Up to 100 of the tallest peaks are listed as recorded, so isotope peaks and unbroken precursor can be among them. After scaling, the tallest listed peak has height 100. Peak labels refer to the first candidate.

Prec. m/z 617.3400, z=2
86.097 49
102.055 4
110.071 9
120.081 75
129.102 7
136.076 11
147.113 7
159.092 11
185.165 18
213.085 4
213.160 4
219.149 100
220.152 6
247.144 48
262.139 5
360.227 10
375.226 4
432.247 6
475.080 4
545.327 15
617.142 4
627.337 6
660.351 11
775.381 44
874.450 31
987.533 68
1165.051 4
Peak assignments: a2 219.149, F immonium 120.081, y9 987.533, L/I immonium 86.097, b2 247.144, y7 775.381, y8 874.450, int(VL-28) 185.165, y5 545.327, y6 660.351, b3 360.227, y1 147.113, y1-18 129.102, y4 432.247, a2 iso1 220.152, y2 262.139, y3 375.226, int(VL) 213.160
Plausible peptides:
  FVLVN[Deamidated]DLGLDK (confidence 99%)
Elemental formula: C57H92N12O18 | Calculated mass: 1232.6653 Da | Error: +0.2 ppm | Cleavages seen: 9 of 10 | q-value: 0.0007 | Source protein: 6-phosphogluconolactonase (SAMN05444388_105195, A0A1M5P155) | Protein positions: 178-188 | Measured neutral mass: 1232.665 Da

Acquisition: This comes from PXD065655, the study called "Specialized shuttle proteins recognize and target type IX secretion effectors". Sample species: Flavobacterium johnsoniae. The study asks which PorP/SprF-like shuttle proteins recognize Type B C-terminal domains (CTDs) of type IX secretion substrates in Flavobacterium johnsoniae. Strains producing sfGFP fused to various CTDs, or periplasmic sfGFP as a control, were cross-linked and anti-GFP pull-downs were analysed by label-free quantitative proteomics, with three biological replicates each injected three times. Conditions of this sample: strain: CJ1827 (streptomycin-resistant derivative of ATCC 17061); material: cell lysate; medium: Casitone Yeast Extract (CYE); extract: anti-GFP co-immunoprecipitation after DSSO cross-linking. The peptides come from proteins digested with trypsin. The experiment used Q Exactive Plus as its mass spectrometer. The software merged each recognised isotope cluster into one peak at charge 1.